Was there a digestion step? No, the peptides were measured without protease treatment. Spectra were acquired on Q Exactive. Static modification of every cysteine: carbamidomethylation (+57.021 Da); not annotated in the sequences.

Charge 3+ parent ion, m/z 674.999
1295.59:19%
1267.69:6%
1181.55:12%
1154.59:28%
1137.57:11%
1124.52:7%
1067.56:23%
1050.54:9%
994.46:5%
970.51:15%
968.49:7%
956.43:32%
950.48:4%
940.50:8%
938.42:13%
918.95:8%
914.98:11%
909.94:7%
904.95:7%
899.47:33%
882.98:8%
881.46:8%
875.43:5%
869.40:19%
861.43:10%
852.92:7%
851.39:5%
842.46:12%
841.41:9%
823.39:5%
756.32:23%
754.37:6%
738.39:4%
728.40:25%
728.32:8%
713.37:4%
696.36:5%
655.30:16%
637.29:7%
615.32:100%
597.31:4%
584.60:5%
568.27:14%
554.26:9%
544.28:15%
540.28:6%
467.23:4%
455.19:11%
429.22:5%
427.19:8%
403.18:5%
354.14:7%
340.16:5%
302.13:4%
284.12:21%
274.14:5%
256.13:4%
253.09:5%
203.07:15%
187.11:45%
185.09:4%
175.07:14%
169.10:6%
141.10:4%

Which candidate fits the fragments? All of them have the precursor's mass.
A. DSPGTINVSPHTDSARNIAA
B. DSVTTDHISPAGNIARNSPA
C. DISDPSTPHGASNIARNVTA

B, that is, DSVTTDHISPAGNIARNSPA.

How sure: high
Assignments:
y2-H2O 169.10
a2 175.07
SP internal 185.09
y2 187.11
b2 203.07
DH internal 253.09
y3-H2O 256.13
y3 274.14
b3-H2O 284.12
b3 302.13
PAGN internal 340.16
TDH internal 354.14
b4 403.18
ARNS internal 429.22
TTDH internal 455.19
TDHI internal 467.23
y5 544.28
y6-H2O 597.31
y6 615.32
a7 728.32
y7 728.40
b7 756.32
a8 841.41
y8 842.46
b8-H2O 851.39
y17-NH3++ 852.92
y17++ 861.43
b8 869.40
b17++ 875.43
y9-H2O 881.46
y9 899.47
b18-H2O++ 909.94
b18++ 918.95
b9-H2O 938.42
b9 956.43
y10 970.51
y11-NH3 1050.54
y11 1067.56
b11 1124.52
y12-NH3 1137.57
y12 1154.59
b12 1181.55
y13 1267.69
b13 1295.59